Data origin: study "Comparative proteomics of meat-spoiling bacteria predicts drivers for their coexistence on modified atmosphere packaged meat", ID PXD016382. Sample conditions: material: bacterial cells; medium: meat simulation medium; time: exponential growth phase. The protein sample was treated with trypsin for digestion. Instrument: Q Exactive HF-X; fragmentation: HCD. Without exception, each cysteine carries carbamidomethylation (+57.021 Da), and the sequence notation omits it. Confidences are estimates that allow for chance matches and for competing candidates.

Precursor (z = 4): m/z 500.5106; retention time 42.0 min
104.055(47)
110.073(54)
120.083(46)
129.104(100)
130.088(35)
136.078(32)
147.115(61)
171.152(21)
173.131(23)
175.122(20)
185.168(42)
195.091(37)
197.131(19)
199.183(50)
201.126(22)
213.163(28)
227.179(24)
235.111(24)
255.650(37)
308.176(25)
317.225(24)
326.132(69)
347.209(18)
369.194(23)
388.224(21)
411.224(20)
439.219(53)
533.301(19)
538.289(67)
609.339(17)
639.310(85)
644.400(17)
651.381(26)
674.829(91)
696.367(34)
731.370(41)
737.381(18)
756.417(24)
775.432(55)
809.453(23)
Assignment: MGHIVLAGCNHIYSEGLK
Reliability: 99%
Also possible: none
Mods: only the fixed ones; Chemical formula: C87H139N25O25S2; Bonds covered: 10 of 17; Protein: DNA-binding response regulator (BTBSAS_60094, A0A1D2KG87); Residues the ladder does not order: M1-H3, G8-H11, S14-E15, G16-L17
Labelled peaks: {"104.055": "imm M", "110.073": "imm H", "129.104": "y1-H2O", "130.088": "y1-NH3", "136.078": "imm Y", "147.115": "y1", "185.168": "int(IV-CO)", "195.091": "int(GH)", "213.163": "int(IV)", "308.176": "int(GHI)", "317.225": "y3", "326.132": "b3", "411.224": "a4", "439.219": "b4", "533.301": "y5", "538.289": "b5", "639.310": "y11^2", "674.829": "y12^2", "696.367": "y6", "731.370": "y13^2", "809.453": "y7"}